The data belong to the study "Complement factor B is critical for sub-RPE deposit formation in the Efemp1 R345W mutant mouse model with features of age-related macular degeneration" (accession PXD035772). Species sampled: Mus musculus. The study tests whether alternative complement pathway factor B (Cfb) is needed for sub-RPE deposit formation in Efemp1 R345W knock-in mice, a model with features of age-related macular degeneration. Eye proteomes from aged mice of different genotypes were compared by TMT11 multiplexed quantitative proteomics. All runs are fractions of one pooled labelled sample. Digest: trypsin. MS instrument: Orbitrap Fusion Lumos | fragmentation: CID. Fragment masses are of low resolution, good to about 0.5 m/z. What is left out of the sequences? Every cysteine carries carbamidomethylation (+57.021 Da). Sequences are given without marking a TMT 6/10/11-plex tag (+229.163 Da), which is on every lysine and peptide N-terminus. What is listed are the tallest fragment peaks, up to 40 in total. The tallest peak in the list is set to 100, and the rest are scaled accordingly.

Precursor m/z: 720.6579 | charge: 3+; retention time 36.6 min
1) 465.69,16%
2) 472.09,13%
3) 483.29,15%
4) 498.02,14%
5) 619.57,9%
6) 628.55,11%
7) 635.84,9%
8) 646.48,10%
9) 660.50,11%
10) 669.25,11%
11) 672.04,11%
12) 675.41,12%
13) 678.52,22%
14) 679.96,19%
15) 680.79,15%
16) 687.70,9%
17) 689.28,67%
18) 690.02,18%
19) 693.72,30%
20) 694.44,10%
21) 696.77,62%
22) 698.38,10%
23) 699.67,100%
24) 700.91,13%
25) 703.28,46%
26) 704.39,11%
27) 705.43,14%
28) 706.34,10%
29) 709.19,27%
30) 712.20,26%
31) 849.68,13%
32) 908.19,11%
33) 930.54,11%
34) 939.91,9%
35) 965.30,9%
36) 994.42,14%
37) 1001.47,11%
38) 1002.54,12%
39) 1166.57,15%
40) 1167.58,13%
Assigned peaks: 689.28 y13-H2O++, 678.52 b4+, 483.29 y4+, 1166.57 b10+ or y10+, 994.42 y8+, 498.02 y8++ or b8++, 908.19 b15++, 646.48 y5+, 698.38 y13++, 965.30 b16++, 619.57 y11++
Best candidate: VEGYSGTAGDSM[Oxidation]NYHNGR (high)
Modifications: oxidation on M12
Formula: C86[13C]4H135N26[15N]O33S
Theoretical neutral mass: 2158.9541 Da
Neutral mass: 2158.952 Da
Order not shown by the fragments: V1-Y4, G6-T7, A8-D10, S11-N13, G17-R18